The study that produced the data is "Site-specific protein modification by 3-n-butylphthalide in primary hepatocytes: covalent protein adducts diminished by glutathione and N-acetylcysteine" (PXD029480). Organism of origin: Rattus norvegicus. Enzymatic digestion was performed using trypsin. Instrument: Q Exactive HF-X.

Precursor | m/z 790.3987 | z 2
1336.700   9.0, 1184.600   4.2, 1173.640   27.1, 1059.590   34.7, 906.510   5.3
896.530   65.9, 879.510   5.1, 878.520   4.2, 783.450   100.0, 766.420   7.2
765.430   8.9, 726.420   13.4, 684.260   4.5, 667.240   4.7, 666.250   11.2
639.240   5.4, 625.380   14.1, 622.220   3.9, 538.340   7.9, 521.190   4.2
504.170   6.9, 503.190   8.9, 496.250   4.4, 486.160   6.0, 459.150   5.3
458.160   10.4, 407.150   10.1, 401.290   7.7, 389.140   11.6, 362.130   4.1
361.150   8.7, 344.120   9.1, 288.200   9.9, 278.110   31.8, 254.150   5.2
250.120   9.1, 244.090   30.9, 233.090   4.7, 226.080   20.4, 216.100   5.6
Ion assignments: {"288.200": "y2", "401.290": "y3", "538.340": "y4", "625.380": "y5", "726.420": "y6", "783.450": "y7", "896.530": "y8", "1059.590": "y9", "1173.640": "y10", "1336.700": "y11", "244.090": "b2", "407.150": "b3", "521.190": "b4", "684.260": "b5", "765.430": "y7-H2O", "766.420": "y7-NH3", "878.520": "y8-H2O", "879.510": "y8-NH3", "226.080": "b2-H2O", "389.140": "b3-H2O", "503.190": "b4-H2O", "504.170": "b4-NH3", "666.250": "b5-H2O", "667.240": "b5-NH3", "216.100": "a2", "250.120": "internal NY-CO", "278.110": "internal NY"}
First choice: ENYNYLGTSHLLR
Reliability: 0.99
Modifications: none | Chemical formula: C70H106N20O22 | Species: Rattus norvegicus | Residues whose order the peaks leave open: E1-N2, L12-R13